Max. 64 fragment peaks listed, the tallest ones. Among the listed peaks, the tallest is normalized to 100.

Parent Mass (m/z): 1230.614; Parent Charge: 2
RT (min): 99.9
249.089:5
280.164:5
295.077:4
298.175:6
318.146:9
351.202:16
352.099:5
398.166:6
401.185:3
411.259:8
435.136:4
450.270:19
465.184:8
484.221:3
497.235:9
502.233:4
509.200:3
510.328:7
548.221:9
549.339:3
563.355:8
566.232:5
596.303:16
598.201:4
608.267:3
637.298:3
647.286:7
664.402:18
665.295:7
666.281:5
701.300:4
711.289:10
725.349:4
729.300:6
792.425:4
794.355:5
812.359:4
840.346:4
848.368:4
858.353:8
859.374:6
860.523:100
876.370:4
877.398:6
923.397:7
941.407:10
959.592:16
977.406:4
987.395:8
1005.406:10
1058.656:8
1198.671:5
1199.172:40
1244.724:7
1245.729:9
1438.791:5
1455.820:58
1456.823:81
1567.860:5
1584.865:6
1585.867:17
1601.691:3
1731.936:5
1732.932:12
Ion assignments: [(351.20, "y_3"), (450.27, "y_4"), (563.36, "y_5"), (664.40, "y_6"), (860.52, "y_8"), (959.59, "y_9"), (1058.66, "y_10"), (1244.72, "y_12"), (1455.82, "y_14"), (1584.87, "y_15"), (1731.94, "y_16"), (318.15, "b_3"), (465.18, "b_4"), (566.23, "b_5"), (729.30, "b_6"), (876.37, "b_7"), (1005.41, "b_8"), (1438.79, "y_14-NH3"), (401.19, "b_4-CH4SO"), (502.23, "b_5-CH4SO"), (548.22, "b_5-H2O"), (665.30, "b_6-CH4SO"), (711.29, "b_6-H2O"), (812.36, "b_7-CH4SO"), (858.35, "b_7-H2O"), (941.41, "b_8-CH4SO"), (987.40, "b_8-H2O"), (701.30, "a_6"), (848.37, "a_7"), (977.41, "a_8"), (249.09, "M(+15.99)T internal"), (280.16, "PVT-H2O internal"), (295.08, "M(+15.99)M(+15.99) internal"), (298.18, "PVT internal"), (352.10, "GM(+15.99)M(+15.99) internal"), (398.17, "EPNG internal"), (411.26, "PVTI internal"), (497.24, "PNGEV internal"), (510.33, "PVTIV internal"), (596.30, "PNGEVV internal"), (1245.73, "y_12 iso1"), (1456.82, "y_14 iso1")]
Leading candidate: LGM(+15.99)M(+15.99)TYFEPNGEVVPVTIVGFK
ID confidence: confident, 99%
Mods: oxidation on M3 and oxidation on M4; Chemical formula: C113H174N24O33S2; Calculated mass: 2459.2117 Da; Bond coverage: 14 of 21; Source protein: Large ribosomal subunit protein uL3c (KIW84_050024, A0A9D4WIS6); Residues: 69-90; Taxon: Pisum sativum; Measured neutral mass: 2459.213 Da

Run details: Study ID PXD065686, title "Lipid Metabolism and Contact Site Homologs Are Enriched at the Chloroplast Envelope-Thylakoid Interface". The sample originates from Lathyrus oleraceus. Recorded for this sample: material: chloroplast membrane fraction; extract: sucrose gradient membrane fraction, in-gel tryptic digest. The proteins were cleaved with trypsin. The mass spectrometer used for acquisition was Orbitrap Eclipse.